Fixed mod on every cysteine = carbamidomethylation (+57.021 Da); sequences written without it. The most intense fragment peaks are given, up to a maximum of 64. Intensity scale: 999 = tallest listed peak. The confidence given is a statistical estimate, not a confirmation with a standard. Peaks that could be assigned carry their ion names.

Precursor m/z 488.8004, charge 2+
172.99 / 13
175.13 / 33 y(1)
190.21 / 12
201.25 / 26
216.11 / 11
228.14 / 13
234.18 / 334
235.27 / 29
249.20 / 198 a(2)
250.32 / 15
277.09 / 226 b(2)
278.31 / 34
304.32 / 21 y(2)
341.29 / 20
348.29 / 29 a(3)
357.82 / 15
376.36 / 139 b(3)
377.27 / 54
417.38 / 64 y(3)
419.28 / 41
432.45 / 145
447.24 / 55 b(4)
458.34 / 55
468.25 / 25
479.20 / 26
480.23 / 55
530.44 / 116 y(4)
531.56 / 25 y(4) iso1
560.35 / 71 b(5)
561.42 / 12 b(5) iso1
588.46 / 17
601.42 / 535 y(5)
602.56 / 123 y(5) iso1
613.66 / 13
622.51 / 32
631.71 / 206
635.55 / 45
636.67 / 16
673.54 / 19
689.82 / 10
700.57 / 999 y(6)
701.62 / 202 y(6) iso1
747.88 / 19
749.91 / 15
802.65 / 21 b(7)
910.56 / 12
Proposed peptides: {"(+26)-LHVAILER": "very likely"}
Modifications: an acetaldehyde adduct on the N-terminus
Monoisotopic mass: 975.5866 Da
Share of listed intensity explained: 68%
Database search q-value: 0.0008
Observed mass: 975.586 Da
Order not fixed by the main ion series: L1-H2

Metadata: The sample material stems from Homo sapiens. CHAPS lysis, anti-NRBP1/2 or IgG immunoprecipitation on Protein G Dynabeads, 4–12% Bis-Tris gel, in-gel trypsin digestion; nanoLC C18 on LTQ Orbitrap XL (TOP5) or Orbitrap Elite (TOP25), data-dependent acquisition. Experimental condition: strain: MCF-7; material: cells; extract: immunoprecipitate, in-gel trypsin digest. The proteins were cleaved with trypsin. The fragment scans are low resolution (about ±0.5 m/z).